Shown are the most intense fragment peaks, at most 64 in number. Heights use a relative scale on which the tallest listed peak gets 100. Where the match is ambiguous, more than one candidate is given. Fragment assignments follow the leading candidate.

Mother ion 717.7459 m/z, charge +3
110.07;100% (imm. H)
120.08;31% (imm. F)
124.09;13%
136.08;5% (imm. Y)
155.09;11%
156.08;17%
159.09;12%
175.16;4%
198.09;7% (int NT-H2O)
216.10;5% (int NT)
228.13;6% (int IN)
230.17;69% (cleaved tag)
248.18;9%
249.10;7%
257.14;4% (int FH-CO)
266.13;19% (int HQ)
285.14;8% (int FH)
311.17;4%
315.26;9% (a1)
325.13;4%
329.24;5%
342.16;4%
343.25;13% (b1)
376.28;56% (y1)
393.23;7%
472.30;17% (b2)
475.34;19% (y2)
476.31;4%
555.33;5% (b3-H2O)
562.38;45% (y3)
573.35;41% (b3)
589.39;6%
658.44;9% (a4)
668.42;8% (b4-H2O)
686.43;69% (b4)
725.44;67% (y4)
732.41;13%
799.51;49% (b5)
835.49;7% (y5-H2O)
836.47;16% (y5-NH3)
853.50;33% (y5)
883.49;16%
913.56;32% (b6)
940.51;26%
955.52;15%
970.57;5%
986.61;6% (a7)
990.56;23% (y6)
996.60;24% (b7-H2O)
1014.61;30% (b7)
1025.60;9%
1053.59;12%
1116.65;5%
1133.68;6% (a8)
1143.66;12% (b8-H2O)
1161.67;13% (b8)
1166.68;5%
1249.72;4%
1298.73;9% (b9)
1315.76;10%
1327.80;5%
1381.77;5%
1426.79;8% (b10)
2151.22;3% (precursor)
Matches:
1. [TMT6plex]-IETIINTFHQYSVK[TMT6plex]	99%
Modified residues: a TMT 6/10/11-plex tag on the N-terminus and a TMT 6/10/11-plex tag on K14
Elemental formula: C94[13C]8H161N21[15N]2O27
Calculated monoisotopic mass: 2150.2141 Da
Cleavages seen: 13 of 13
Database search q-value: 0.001
Protein's organism: Homo sapiens

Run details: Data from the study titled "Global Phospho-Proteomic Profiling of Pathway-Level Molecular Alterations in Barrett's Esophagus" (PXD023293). Species: Homo sapiens. Sample details: material: esophageal biopsy; multiplexed: Barrett's esophagus, paired adjacent normal and non-Barrett's control biopsies. The sample was digested using trypsin. These spectra were measured on Q Exactive HF-X. Where isotope peaks gave a fragment's charge, it was converted to its singly charged m/z.